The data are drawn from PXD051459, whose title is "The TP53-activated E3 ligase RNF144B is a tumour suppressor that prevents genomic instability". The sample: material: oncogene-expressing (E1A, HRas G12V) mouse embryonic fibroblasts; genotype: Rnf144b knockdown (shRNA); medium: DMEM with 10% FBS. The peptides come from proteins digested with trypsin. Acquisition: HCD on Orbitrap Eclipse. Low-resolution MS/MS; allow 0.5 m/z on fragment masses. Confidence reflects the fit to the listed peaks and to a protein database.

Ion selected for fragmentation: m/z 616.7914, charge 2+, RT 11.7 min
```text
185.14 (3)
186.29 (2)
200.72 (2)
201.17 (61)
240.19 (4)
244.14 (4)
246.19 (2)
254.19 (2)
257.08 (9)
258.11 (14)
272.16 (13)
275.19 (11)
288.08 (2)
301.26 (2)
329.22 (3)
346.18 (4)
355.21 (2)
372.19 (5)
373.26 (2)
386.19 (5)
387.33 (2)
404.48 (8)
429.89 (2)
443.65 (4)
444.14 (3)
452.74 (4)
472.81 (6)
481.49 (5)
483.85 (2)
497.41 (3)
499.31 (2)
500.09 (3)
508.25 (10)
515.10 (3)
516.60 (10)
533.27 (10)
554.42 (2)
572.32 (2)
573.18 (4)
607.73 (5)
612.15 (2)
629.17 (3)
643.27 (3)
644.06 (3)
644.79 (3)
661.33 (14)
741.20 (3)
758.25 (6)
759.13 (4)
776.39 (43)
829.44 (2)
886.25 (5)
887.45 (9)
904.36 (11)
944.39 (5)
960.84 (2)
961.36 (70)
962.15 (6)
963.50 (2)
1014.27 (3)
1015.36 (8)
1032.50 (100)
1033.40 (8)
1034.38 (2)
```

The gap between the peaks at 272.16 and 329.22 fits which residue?
Observed difference: 57.06. Matching residue: glycine (G). Residue mass: 57.02.

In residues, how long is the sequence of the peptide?
11 amino acid residues.

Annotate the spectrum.
275.19 [y2+], 533.27 [y4+], 661.33 [y5+], 776.39 [y6+], 904.36 [y7+], 452.74 [y7++], 961.36 [y8+], 1032.50 [y9+], 516.60 [y9++], 201.17 [b2+], 272.16 [b3+], 329.22 [b4+], 572.32 [b6+], 829.44 [b8+], 257.08 [y2-H2O+], 258.11 [y2-NH3+], 386.19 [y3-H2O+], 643.27 [y5-H2O+], 758.25 [y6-H2O+], 887.45 [y7-NH3+], 944.39 [y8-NH3+], 1015.36 [y9-NH3+], 254.19 [b3-H2O+], 244.14 [a3+], 301.26 [a4+], 1033.40 [y9+ 13C]

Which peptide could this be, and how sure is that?
1) SLAGQDQEEQK, firm

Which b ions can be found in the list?
b2, b3, b4, b6 and b8.

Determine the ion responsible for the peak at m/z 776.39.
At m/z 776.39: y6+, corresponding to the last 6 residues (DQEEQK), charge 1+.

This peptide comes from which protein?
Nestin (Nes, Q6P5H2), residues 1032 to 1042.